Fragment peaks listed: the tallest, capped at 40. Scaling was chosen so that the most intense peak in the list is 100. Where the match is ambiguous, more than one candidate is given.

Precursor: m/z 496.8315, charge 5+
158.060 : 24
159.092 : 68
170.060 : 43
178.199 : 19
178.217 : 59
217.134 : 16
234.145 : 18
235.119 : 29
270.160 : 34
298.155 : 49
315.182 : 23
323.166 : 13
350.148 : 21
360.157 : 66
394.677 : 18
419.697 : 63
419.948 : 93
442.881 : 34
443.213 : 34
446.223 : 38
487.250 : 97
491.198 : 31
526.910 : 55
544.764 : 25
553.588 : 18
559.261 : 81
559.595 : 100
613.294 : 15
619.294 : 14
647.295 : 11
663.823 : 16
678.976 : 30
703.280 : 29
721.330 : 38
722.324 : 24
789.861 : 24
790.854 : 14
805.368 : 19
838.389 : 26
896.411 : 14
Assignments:
y2: 234.145
y7++: 487.250
y8++: 544.764
y9++: 613.294
y10++: 663.823
y10+++: 442.881
y11++: 721.330
y12++: 789.861
y12+++: 526.910
y13++: 838.389
y13+++: 559.261
y16+++: 678.976
b2: 315.182
b3: 446.223
b6: 805.368
b2-NH3: 298.155
b6-NH3++: 394.677
internal PH: 235.119
internal DPH: 350.148
internal PFD: 360.157
internal MPFD: 491.198
internal PHDTHD: 703.280
immonium W: 159.092
y10+++ 13C: 443.213
y13+++ 13C: 559.595
Top candidate: WKMPFDPHDTHDSRFYWSK (high)
Monoisotopic mass: 2479.1168 Da | Error: +1.7 ppm | Backbone bonds with an ion: 10 of 18 | Precursor neutral mass: 2479.121 Da | Stretches of unproven order: W1-K2, P4-D6, S13-W17, S18-K19

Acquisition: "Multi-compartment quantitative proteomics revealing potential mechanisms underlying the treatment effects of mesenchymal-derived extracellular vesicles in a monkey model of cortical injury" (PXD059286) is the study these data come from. The sample comes from Macaca mulatta. The sample: material: depleted plasma; health: cortical injury of primary motor cortex; time: 14 days after injury (before second infusion). Protease for the digest: trypsin. Fragmentation by HCD; spectra measured on Orbitrap Fusion Lumos.